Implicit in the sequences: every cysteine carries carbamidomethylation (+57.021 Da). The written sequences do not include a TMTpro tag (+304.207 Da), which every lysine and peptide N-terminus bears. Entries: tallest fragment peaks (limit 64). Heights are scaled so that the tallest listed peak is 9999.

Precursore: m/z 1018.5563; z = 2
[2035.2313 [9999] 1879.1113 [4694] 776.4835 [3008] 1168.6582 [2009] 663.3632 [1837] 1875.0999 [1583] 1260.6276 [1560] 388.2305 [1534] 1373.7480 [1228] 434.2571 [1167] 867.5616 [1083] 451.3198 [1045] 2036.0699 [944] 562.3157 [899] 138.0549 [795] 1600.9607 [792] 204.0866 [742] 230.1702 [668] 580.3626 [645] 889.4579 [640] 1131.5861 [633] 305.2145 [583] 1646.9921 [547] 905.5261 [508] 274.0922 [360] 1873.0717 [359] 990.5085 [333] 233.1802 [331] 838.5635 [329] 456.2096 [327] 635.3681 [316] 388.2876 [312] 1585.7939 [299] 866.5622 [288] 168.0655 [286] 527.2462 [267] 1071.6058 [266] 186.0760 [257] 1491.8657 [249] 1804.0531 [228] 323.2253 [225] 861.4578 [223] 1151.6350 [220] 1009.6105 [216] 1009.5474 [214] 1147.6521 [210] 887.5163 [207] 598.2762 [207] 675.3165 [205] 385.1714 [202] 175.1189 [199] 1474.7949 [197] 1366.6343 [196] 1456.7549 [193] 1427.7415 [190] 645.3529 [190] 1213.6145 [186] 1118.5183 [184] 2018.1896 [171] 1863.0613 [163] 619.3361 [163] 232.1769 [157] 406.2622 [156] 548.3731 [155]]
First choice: EQTPEELEPVEK [very high]
Modifications: only the fixed ones; Monoisotopic mass: 2035.0970 Da; Precursor mass error: +0.5 ppm; Matched intensity: 34%; Backbone bonds with an ion: 8 of 11; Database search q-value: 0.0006; Order taken from the database: P4-E5, E6-L7, P9-V10
Annotation: y4 (776.4835), b3 (663.3632), b8 (1260.6276), y9 (1373.7480), b1 (434.2571), y1 (451.3198), b2 (562.3157), y2 (580.3626), b5 (889.4579), b7 (1131.5861), whole tag (305.2145), y5 (905.5261), internal-QTPE (456.2096), a3 (635.3681), b11 (1585.7939), a5 (861.4578), precursor-H2O^2+ (1009.5474), y7 (1147.6521), y5-H2O (887.5163), internal-PEELE (598.2762), y10 (1474.7949), b10 (1456.7549), b3-H2O (645.3529), a1 (406.2622)

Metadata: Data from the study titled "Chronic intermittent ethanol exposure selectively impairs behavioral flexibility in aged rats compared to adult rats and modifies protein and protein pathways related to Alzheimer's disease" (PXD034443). Sample species: Rattus norvegicus. Recorded for this sample: material: hippocampus; time: young adult (8 weeks old at start); tmt mix: ethanol gavage and water gavage rats; fraction: 6. The protease here was trypsin. The measurements were made on Q Exactive HF.